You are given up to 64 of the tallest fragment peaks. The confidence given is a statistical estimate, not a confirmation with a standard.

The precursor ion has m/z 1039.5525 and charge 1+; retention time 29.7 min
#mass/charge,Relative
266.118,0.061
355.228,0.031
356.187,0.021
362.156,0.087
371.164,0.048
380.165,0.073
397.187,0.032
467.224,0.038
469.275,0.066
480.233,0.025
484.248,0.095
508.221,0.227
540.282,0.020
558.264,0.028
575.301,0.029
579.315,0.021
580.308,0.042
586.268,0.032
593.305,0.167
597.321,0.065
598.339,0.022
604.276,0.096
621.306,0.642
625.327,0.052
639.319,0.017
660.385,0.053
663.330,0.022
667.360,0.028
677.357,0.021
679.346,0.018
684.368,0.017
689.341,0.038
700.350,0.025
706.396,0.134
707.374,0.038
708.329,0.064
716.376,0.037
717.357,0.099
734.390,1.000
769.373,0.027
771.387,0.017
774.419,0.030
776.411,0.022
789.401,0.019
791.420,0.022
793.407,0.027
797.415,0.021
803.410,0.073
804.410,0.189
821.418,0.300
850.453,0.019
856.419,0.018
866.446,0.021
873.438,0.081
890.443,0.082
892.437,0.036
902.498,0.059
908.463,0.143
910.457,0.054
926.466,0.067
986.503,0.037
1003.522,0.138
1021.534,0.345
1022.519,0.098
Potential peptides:
1) HQNQLLSSL: 99%
Mods: none; Elemental formula: C44H74N14O15; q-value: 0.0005; From protein: mRNA decay activator protein ZFP36L1 (ZFP36L1, Q07352)
Fragment assignments: 660.385 -> y6+, 774.419 -> y7+, 902.498 -> y8+, 266.118 -> b2+, 380.165 -> b3+, 508.221 -> b4+, 621.306 -> b5+, 734.390 -> b6+, 821.418 -> b7+, 908.463 -> b8+, 604.276 -> b5-NH3+, 716.376 -> b6-H2O+, 717.357 -> b6-NH3+, 803.410 -> b7-H2O+, 890.443 -> b8-H2O+, 480.233 -> a4+, 593.305 -> a5+, 706.396 -> a6+, 1021.534 -> precursor-H2O+, 1022.519 -> precursor-NH3+, 355.228 -> int. QLL, 356.187 -> int. NQL, 371.164 -> int. QNQ, 469.275 -> int. NQLL, 484.248 -> int. QNQL

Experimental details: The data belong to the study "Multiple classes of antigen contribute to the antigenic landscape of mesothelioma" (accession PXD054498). Taxonomy: Homo sapiens. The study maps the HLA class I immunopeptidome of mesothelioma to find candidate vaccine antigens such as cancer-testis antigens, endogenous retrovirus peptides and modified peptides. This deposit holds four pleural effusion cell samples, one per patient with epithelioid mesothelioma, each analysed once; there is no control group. The sample: material: pleural effusion cells; clinical group: epithelioid malignant pleural mesothelioma; extract: HLA class I peptides (W6/32 immunoprecipitation). Peptides analyzed as is, no protease digest. Recorded on Bruker Daltonics timsTOF series.